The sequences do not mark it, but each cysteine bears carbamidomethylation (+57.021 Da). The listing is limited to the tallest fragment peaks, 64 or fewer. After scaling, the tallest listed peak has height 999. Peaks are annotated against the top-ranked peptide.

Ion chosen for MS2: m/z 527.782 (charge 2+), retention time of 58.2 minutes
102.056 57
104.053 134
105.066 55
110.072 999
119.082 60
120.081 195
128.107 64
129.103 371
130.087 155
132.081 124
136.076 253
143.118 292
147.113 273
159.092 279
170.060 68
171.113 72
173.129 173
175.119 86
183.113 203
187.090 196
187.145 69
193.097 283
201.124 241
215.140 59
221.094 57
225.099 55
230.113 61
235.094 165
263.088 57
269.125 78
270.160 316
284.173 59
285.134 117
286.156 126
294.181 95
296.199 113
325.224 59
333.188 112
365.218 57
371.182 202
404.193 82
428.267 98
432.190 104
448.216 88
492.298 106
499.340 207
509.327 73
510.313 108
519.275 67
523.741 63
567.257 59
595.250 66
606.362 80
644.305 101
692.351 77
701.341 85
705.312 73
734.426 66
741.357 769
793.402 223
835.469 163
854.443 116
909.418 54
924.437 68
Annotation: 129.10 = y1-H2O, 130.09 = y1-NH3, 136.08 = immonium Y, 147.11 = y1, 173.13 = a2, 183.11 = b2-H2O, 201.12 = b2, 269.13 = PGN internal, 296.20 = b3-H2O, 371.18 = y6++, 432.19 = PGNY internal, 595.25 = PGNYY internal, 644.31 = y5, 741.36 = y6, 854.44 = y7
Peptide candidates:
- VTIPGNYYK: almost certain, 99%
Modifications: none
Chemical formula: C50H75N11O14
Calculated mass: 1053.5495 Da
Intensity explained: 34%
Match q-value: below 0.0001
Protein: Mucin-2 (Fcgbp, E9Q9C6)
Residues: 960-968
Observed mass: 1053.549 Da

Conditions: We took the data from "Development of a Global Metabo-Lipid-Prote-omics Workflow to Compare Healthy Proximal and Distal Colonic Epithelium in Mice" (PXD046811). Origin (species): Mus musculus. Conditions of this sample: genotype: wild type; health: healthy. Digestion was done with trypsin. The peptide ions were fragmented by HCD; the mass spectrometer was Q Exactive HF-X.